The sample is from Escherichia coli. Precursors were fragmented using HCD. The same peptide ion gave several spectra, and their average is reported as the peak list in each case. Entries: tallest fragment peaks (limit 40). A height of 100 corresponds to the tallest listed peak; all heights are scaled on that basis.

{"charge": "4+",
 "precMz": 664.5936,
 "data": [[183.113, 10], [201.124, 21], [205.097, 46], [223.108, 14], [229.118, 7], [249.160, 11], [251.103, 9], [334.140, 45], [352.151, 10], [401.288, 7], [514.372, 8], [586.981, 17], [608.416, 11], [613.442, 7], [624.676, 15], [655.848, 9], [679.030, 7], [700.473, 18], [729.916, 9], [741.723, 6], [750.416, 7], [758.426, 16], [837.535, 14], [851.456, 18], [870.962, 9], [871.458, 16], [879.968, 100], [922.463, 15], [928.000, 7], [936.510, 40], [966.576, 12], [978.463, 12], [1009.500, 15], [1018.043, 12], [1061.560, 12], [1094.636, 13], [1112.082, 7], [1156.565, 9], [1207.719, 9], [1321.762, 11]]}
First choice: GFEVTSYIGGEGHNLQEHSVILIR 99%
PTMs: none | Molecular formula: C118H183N33O37 | Theoretical neutral mass: 2654.3453 Da | Share of listed intensity explained: 86% | Bond coverage: 19 of 23
Fragment ions:
m/z 183.113: int(VT-H2O)
m/z 201.124: int(VT)
m/z 205.097: b2
m/z 223.108: int(SY-CO)
m/z 229.118: int(EV)
m/z 251.103: int(SY)
m/z 334.140: b3
m/z 352.151: int(TSY)
m/z 401.288: y3
m/z 514.372: y4
m/z 586.981: y16+++
m/z 613.442: y5
m/z 624.676: y17+++
m/z 679.030: y18+++
m/z 700.473: y6
m/z 729.916: y12++
m/z 741.723: y20+++
m/z 758.426: y13++
m/z 837.535: y7
m/z 851.456: y15++
m/z 870.962: y16-H2O++
m/z 871.458: y16-NH3++
m/z 879.968: y16++
m/z 928.000: y17-NH3++
m/z 936.510: y17++
m/z 966.576: y8
m/z 1018.043: y18++
m/z 1061.560: y19++
m/z 1094.636: y9
m/z 1112.082: y20++
m/z 1207.719: y10
m/z 1321.762: y11